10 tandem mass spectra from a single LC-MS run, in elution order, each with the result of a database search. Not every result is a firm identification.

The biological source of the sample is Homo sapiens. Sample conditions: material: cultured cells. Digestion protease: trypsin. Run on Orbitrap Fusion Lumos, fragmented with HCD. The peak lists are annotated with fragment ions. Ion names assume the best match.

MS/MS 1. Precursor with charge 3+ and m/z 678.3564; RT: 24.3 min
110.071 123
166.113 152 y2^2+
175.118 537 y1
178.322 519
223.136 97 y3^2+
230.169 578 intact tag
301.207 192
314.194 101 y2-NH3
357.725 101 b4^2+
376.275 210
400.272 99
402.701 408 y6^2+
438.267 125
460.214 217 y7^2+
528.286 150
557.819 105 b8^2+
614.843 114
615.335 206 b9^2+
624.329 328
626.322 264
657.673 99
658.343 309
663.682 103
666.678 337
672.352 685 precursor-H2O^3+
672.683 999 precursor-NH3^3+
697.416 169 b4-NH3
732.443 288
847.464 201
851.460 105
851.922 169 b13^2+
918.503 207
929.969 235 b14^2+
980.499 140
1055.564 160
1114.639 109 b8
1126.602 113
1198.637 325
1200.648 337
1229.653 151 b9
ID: (tmt)-RLQSIGTEN(deam)TEENRR
Confidence: possible, 60%
Next best: (tmt)-RLQSIGTENTEEN(deam)RR, unlikely, 5%; another sequence or form, unlikely, 35%
The peaks do not settle the modification site.

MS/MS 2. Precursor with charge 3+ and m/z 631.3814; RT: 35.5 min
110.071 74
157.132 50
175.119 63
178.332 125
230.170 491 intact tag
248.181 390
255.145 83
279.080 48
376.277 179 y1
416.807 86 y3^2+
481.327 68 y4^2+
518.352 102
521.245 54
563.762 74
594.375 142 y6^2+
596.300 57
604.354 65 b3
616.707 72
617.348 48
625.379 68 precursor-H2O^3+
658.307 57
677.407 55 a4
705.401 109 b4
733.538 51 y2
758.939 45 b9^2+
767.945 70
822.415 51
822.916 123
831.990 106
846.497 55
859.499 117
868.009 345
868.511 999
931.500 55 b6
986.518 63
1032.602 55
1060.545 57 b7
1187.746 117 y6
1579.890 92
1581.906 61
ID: (tmt)-K(lac)SSTPEEVK(tmt)K(tmt)
Confidence: likely, 70%
Next best: another sequence or form, unlikely, 30%

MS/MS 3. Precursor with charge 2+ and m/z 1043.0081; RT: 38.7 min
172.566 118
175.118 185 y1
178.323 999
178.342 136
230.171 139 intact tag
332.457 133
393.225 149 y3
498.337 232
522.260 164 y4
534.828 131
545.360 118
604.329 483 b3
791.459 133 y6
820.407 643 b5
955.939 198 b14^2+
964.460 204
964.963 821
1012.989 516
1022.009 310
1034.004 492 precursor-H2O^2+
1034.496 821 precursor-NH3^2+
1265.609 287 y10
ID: MK(tmt)DTDSEEEIREAFR
Confidence: likely, 80%
Next best: another sequence or form, unlikely, 20%

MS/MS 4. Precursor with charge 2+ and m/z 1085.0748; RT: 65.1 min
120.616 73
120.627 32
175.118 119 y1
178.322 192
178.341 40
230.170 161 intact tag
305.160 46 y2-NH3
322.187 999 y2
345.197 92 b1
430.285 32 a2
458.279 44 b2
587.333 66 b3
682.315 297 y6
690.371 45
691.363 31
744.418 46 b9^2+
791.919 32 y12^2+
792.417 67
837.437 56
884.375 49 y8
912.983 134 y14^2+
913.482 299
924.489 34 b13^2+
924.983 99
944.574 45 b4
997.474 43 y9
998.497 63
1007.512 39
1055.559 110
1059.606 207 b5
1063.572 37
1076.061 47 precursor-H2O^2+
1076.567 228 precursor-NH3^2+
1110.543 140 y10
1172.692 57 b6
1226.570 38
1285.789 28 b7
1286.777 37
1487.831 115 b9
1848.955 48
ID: (tmt)-DLEK(tmt)DIISDTSGDFR
Confidence: confident, 99%

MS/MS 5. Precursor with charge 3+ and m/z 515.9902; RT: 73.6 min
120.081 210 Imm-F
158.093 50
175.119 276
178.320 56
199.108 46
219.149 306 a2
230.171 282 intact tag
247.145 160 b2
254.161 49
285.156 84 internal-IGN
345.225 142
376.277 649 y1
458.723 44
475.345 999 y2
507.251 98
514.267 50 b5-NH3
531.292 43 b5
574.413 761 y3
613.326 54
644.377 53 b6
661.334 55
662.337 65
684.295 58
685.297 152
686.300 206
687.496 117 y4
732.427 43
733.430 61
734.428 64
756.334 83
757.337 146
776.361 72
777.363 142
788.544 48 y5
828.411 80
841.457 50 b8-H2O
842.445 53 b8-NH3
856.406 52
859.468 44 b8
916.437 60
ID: VFIGNLNTLVVK(tmt)
Confidence: confident, 99%

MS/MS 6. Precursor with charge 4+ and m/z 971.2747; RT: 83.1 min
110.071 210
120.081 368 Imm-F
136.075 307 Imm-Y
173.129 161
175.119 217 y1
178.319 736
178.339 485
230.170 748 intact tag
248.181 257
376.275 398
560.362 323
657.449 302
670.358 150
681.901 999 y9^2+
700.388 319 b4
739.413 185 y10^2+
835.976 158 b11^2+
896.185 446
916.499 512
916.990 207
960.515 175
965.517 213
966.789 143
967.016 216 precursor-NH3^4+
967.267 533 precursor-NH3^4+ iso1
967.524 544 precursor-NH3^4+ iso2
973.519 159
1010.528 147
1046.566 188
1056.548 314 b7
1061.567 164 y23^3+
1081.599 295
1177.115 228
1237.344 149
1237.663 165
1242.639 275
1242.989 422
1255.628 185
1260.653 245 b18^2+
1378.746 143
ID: (tmt)-LNQDQLDAVSK(tmt)YQEVTNN(deam)LEFAK(tmt)ELQR
Confidence: possible, 45%
Next best: another sequence or form, possible, 55%

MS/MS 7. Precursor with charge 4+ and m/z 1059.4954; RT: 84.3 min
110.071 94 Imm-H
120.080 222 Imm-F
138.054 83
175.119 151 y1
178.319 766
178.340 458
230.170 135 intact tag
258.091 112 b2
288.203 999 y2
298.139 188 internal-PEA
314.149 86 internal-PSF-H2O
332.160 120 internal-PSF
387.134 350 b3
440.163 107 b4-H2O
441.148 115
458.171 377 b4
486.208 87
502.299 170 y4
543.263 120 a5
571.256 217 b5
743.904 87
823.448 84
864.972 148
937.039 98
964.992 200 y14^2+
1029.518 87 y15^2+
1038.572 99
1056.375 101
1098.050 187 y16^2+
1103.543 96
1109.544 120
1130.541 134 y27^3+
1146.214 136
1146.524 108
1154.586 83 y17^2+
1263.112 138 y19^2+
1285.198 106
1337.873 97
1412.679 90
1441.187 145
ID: C(cam)PEALFQPSFLGM(ox)ESC(cam)GIHETTFNSIMK(tmt)C(cam)DVDIR
Confidence: probable, 85%
Next best: another sequence or form, unlikely, 15%

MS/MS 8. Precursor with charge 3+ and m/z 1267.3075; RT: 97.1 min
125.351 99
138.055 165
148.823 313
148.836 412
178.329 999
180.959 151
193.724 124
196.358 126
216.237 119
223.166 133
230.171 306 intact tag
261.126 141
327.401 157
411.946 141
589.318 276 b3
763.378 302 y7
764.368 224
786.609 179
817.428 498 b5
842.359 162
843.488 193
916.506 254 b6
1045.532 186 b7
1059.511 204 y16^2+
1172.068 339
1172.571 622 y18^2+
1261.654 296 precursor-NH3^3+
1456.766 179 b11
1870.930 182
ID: (tmt)-LMDLDVEQLGIPEQ(deam)EYSC(cam)VVK(tmt)MPSGEFAR
Confidence: unlikely, 20%
Next best: (tmt)-LMDLDVEQLGIPEQEYSC(cam)VVK(tmt)MPSGEFAR as its M+1 isotope, unlikely, 10%; another sequence or form, likely, 70%

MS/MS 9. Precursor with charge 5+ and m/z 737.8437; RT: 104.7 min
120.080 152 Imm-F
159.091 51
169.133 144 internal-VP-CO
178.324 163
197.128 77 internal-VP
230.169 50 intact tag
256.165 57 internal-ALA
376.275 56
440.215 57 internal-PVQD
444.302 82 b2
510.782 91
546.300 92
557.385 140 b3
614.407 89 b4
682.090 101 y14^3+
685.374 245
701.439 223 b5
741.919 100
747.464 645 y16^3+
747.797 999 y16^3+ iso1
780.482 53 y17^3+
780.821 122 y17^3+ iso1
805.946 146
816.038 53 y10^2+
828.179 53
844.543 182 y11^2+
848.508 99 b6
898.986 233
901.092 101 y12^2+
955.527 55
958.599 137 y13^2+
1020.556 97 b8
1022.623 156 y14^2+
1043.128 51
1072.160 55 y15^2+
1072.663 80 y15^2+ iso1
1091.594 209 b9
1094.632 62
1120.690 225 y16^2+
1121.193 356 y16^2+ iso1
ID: (tmt)-TIIGSFN(deam)GALAAVPVQDLGSTVIK(tmt)EVLK(tmt)R
Confidence: probable, 90%

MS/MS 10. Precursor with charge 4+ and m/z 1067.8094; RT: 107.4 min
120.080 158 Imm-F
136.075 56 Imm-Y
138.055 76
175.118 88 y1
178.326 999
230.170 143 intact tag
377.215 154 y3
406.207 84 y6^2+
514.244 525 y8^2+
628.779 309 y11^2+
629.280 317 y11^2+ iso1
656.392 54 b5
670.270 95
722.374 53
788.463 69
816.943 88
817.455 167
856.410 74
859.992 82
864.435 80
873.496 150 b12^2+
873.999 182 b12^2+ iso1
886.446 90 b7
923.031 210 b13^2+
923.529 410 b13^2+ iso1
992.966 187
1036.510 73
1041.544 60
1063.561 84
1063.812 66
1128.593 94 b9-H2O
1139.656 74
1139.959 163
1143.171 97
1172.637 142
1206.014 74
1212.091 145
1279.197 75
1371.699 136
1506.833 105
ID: (tmt)-AGQAVDDFIEK(tmt)LVPLLDTGDIIIDGGN(deam)SEYRDTTR as its M+2 isotope
Confidence: probable, 85%
Next best: another sequence or form, unlikely, 15%